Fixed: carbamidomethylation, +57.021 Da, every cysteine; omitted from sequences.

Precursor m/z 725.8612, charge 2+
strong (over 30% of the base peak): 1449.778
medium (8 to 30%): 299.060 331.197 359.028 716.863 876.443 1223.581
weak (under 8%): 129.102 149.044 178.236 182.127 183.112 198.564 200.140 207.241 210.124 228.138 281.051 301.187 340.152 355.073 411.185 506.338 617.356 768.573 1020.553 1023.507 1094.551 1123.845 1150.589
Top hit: QVEAFGSQ(+0.98)SGKPSK
Confidence: 0.75
Interpreted peaks: y1-H2O (129.102), a2 (200.140), b2-H2O (210.124), b2 (228.138), y3 (331.197), b3-NH3 (340.152), b4-NH3 (411.185), parent-H2O^2+ (716.863), y9 (876.443), y10 (1023.507), y11 (1094.551), y12 (1223.581)

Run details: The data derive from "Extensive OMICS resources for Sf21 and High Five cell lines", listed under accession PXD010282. Organisms in this study: Spodoptera frugiperda and Trichoplusia ni. The sample: strain: High Five; material: cells; extract: tryptic peptides, high pH reversed-phase prefractionated; method: MaxQuant Andromeda peak list, HCD FTMS. The proteins had been digested by trypsin. Note that fragments of known charge are reported as if singly charged.